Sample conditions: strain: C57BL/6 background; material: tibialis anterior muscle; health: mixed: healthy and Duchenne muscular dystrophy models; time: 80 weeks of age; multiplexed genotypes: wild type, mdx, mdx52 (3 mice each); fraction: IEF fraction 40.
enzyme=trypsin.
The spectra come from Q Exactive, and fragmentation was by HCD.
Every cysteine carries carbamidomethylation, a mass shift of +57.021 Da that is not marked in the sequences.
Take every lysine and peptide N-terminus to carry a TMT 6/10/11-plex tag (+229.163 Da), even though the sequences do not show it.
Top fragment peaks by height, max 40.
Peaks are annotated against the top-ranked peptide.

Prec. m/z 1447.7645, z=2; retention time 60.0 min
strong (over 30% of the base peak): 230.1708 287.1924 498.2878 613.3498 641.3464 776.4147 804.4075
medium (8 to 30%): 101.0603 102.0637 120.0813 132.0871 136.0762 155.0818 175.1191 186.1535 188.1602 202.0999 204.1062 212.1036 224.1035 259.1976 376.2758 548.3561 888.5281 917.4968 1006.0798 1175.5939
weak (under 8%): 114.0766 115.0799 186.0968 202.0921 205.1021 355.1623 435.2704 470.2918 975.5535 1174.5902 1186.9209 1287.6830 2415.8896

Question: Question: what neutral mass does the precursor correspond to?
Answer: By the relation M = (m/z − 1.00728) × 2, M is 2893.514 Da.

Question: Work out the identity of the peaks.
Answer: y1+ +R = 175.1191, y3+ +IF = 435.2704, y4+ +I = 548.3561, y8+ = 888.5281, y9+ +S = 975.5535, b1+ +G = 287.1924, b3+ +PN = 498.2878, b4+ +E[Methyl] = 641.3464, b5+ +Y = 804.4075, b6+ +I = 917.4968, b8+ +QE = 1174.5902, b9+ +I = 1287.6830, a1+ = 259.1976, a3+ = 470.2918, a4+ = 613.3498, a5+ = 776.4147, internal PG = 155.0818, internal PN = 212.1036, internal PNE[Methyl] = 355.1623, immonium F = 120.0813, immonium Y = 136.0762, cleaved tag = 230.1708, b8+ M+1 = 1175.5939

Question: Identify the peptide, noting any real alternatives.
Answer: GPNE[Methyl]YIQEIEFENLSPGSVIIFR
Confidence: 0.90

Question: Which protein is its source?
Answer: Glycogen debranching enzyme (Agl, F8VPN4), residues 827 to 849.